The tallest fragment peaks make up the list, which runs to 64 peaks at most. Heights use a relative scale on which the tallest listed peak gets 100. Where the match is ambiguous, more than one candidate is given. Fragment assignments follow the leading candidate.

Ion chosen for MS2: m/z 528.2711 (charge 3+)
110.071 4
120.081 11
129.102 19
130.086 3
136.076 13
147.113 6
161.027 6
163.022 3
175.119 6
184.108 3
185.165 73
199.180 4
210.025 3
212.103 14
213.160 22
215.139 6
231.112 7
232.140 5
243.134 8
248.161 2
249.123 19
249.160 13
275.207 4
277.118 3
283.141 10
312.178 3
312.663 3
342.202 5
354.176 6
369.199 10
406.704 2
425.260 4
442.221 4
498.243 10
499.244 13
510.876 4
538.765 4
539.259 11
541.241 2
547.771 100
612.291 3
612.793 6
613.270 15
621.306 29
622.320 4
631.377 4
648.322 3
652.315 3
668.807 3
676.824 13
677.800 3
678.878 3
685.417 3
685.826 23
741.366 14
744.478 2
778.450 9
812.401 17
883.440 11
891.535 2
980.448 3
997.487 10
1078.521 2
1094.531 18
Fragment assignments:
m/z 175.119: y_1 +R
m/z 232.140: y_2 +G
m/z 369.199: y_3 +H
m/z 498.243: y_4 +E
m/z 613.270: y_5 +D
m/z 741.366: y_6 +K
m/z 812.401: y_7 +A
m/z 406.704: y_7(2+)
m/z 883.440: y_8 +A
m/z 442.221: y_8(2+)
m/z 997.487: y_9 +N
m/z 499.244: y_9(2+)
m/z 1094.531: y_10 +P
m/z 547.771: y_10(2+)
m/z 621.306: y_11(2+) +F
m/z 685.826: y_12(2+) +E
m/z 213.160: b_2 +VI
m/z 342.202: b_3 +E
m/z 980.448: y_9-NH3
m/z 538.765: y_10-H2O(2+)
m/z 539.259: y_10-NH3(2+)
m/z 612.793: y_11-NH3(2+)
m/z 676.824: y_12-H2O(2+)
m/z 185.165: a_2
m/z 184.108: internal PN-CO
m/z 212.103: internal PN
m/z 215.139: internal IE-CO
m/z 243.134: internal IE
m/z 249.123: internal EF-CO
m/z 277.118: internal EF
m/z 283.141: internal PNA
m/z 354.176: internal PNAA
m/z 110.071: imm H
m/z 120.081: imm F
Ranking:
  VIEFPNAAKDEHGR - 0.99
Modifications: none; Elemental formula: C69H107N21O22; Bond coverage: 12 of 13; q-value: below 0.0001; From protein: Inosine-5'-monophosphate dehydrogenase (guaB, P65169); Location: 206-219; Organism: Staphylococcus aureus; Observed mass: 1581.791 Da; Order not shown by the fragments: V1-I2

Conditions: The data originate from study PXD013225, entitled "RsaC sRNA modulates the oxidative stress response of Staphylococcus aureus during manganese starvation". Taxon: Staphylococcus aureus. Sample details: material: cytoplasmic proteins; method: label-free nanoLC-MS/MS. The proteins had been digested by trypsin.